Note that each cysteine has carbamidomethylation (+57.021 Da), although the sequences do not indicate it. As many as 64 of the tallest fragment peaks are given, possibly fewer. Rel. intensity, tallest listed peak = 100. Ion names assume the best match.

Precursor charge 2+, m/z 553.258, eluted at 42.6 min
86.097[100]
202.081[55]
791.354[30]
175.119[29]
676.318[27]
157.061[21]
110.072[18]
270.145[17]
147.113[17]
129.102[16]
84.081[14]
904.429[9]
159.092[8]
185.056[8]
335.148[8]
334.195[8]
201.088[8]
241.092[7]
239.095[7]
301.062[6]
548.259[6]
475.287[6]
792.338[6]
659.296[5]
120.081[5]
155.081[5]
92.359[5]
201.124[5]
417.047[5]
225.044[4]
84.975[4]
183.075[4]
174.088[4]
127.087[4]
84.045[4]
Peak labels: 175.119 = y1 +R | 335.148 = y2 +C | 548.259 = y4 +NV | 676.318 = y5 +Q | 791.354 = y6 +D | 904.429 = y7 +L | 202.081 = b2 +SN | 659.296 = y5-NH3 | 185.056 = b2-NH3 | 174.088 = a2 | 84.045 = immonium Q-NH3 | 86.097 = immonium L/I
Best candidate: SNLDQNVCR [99%]
Formula: C42H72N16O17S
Calculated monoisotopic mass: 1104.4982 Da
Share of listed intensity explained: 59%
Cleavages seen: 6 of 8
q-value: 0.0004
Protein: Uncharacterized protein (LOC100810101, A0A0R0GDI7)
Location: 402-410
Species: Glycine max

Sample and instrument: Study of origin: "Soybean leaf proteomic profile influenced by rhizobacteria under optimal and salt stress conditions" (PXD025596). Organism: Glycine max. Sample conditions: material: leaf; setting: growth chamber, vermiculite; time: 28 days after planting. The protease used was trypsin. Instrument of acquisition: Q Exactive HF.